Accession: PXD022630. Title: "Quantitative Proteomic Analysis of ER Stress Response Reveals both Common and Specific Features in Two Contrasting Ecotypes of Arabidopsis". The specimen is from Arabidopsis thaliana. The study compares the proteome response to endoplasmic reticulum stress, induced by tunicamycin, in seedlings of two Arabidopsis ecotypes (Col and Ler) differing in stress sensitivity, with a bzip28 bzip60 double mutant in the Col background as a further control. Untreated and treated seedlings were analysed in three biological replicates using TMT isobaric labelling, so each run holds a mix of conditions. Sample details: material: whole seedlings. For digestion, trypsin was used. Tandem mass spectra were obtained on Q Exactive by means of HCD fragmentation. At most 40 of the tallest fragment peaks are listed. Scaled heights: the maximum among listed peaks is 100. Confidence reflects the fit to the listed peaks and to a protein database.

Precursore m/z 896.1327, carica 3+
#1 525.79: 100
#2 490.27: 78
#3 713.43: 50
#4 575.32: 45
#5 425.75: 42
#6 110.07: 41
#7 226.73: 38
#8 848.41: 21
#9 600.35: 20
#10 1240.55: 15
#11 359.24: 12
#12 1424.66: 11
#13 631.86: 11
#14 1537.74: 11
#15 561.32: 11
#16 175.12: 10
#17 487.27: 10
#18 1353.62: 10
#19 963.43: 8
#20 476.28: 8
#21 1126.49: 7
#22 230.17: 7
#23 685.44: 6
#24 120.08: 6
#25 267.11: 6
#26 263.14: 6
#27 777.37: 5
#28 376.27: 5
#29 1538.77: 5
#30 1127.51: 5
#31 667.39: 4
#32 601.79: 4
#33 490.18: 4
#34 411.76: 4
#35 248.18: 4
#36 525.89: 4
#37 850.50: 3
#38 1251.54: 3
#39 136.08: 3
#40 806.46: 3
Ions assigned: 110.07: imm H, 136.08: imm Y, 175.12: y1, 230.17: intact tag, 267.11: internal HE, 359.24: y3, 425.75: b6^2, 487.27: b3, 490.27: b7^2, 525.79: b8^2, 575.32: b9^2, 600.35: b4, 631.86: b10^2, 667.39: b11^2, 685.44: a5, 713.43: b5, 777.37: y7, 848.41: y8, 850.50: b6, 963.43: y9, 1126.49: y10, 1127.51: y10 13C, 1240.55: y11, 1353.62: y12, 1424.66: y13, 1537.74: y14, 1538.77: y14 13C
Possible peptides:
  [TMT6plex]-AGELIHEAVLAINYDASSEDIAR	almost certain
Modifications: a TMT 6/10/11-plex tag on the N-terminus
Formula: C114[13C]4H189N30[15N]O40
Calculated mass: 2685.3813 Da
Explained intensity: 85%
Peptide ends: one end was not made by the enzyme